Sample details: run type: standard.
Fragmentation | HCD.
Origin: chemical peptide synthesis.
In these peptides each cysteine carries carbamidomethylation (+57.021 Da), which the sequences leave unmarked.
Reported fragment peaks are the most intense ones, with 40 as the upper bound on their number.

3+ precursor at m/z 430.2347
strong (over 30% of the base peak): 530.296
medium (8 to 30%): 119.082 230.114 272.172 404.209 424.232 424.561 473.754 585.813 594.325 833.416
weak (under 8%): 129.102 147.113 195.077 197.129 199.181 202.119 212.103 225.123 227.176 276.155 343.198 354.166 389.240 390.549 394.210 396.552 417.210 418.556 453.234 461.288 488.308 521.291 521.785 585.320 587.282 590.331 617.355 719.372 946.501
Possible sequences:
  TQILNEEWKK (0.99)
Modified residues: none; Formula: C58H93N15O18; Theoretical neutral mass: 1287.6823 Da; Share of listed intensity explained: 77%
Interpreted peaks: y8++ 530.296, b2 230.114, precursor-NH3+++ 424.561, y7++ 473.754, y9-NH3++ 585.813, y9++ 594.325, y6 833.416, precursor-H2O+++ 424.232, int(IL-CO) 199.181, y6++ 417.210, y9-H2O++ 585.320, y3 461.288, int(IL) 227.176, b2-H2O 212.103, b3 343.198, y1 147.113, y4 590.331, y7 946.501, y8-NH3++ 521.785, y5 719.372, y1-H2O 129.102, a2 202.119, y9+++ 396.552, y8-H2O++ 521.291